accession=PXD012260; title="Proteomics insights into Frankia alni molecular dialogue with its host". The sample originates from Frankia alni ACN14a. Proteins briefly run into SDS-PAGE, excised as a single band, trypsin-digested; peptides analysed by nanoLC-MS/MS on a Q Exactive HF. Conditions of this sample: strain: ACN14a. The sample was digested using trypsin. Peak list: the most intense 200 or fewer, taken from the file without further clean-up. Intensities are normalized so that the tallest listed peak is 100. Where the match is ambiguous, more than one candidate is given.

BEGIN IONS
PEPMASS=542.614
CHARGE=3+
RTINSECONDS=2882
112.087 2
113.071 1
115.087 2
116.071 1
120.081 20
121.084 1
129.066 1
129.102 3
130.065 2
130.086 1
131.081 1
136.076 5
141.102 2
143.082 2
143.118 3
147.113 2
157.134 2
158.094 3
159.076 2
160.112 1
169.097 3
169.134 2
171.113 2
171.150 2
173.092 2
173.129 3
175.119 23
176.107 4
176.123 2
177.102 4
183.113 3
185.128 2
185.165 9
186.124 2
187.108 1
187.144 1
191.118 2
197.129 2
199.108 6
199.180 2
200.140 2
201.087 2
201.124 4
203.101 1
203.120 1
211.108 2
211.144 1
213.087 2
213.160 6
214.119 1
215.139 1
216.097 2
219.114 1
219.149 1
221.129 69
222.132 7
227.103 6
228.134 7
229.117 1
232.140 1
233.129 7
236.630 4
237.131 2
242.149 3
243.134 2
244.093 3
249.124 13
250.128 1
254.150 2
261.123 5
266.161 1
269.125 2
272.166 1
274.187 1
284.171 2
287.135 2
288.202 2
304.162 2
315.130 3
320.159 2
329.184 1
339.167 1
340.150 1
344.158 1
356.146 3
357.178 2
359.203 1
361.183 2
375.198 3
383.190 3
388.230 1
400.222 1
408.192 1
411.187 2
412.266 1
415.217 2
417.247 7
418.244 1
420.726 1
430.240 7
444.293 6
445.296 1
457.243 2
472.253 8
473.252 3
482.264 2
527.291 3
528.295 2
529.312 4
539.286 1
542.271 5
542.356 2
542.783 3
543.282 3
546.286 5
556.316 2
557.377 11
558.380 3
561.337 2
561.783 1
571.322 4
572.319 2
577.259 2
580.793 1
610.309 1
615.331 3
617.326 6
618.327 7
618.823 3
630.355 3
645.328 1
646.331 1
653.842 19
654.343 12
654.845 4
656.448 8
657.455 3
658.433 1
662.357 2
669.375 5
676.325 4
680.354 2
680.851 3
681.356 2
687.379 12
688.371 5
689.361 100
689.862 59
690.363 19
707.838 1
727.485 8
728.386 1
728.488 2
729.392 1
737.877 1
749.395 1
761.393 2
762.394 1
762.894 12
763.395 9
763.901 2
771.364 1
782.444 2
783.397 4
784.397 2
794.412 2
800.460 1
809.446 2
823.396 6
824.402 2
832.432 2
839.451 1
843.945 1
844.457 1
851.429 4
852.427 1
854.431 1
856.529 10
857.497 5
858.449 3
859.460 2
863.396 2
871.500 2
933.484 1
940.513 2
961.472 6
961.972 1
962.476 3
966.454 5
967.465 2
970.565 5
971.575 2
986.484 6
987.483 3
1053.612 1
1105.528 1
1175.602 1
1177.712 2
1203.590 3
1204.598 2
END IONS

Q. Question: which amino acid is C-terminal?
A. R, that is, arginine.

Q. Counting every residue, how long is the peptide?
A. Number of residues: 14.

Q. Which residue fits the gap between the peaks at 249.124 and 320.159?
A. The observed gap, 71.035, agrees with the residue mass of alanine (A), 71.037.

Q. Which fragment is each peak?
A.
175.12,y1
304.16,y2
417.25,y3
546.29,y4
617.33,y5
851.43,y7
966.45,y8
561.78,y9(2+)
618.33,y10(2+)
653.84,y11(2+)
689.36,y12(2+)
762.89,y13(2+)
249.12,b2
320.16,b3
158.09,y1-NH3
287.14,y2-NH3
400.22,y3-NH3
1105.53,y9-NH3
645.33,y11-NH3(2+)
680.35,y12-H2O(2+)
680.85,y12-NH3(2+)
221.13,a2
115.09,internal-AA-CO
143.08,internal-AA
157.13,internal-AL-CO
173.09,internal-AE-CO
185.13,internal-AL
191.12,internal-FA-CO
201.09,internal-AE
215.14,internal-EI-CO
219.11,internal-FA
243.13,internal-EI
412.27,internal-AALR
112.09,imm(R-NH3)
120.08,imm(F)
136.08,imm(Y)
121.08,imm(F) iso1
176.12,y1 iso1
222.13,a2 iso1
250.13,b2 iso1
618.82,y10(2+) iso1
654.34,y11(2+) iso1
654.85,y11(2+) iso2
681.36,y12-NH3(2+) iso1
689.86,y12(2+) iso1
690.36,y12(2+) iso2
763.40,y13(2+) iso1
763.90,y13(2+) iso2
852.43,y7 iso1
967.47,y8 iso1

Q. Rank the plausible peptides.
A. {"TFAALRDYAAEIER": "99%"}

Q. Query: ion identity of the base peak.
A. m/z 689.361, ion y12(2+), the last 12 residues (AALRDYAAEIER), charge 2+.

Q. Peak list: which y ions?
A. y1, y2, y3, y4, y5, y7, y8, y9, y10, y11, y12 and y13.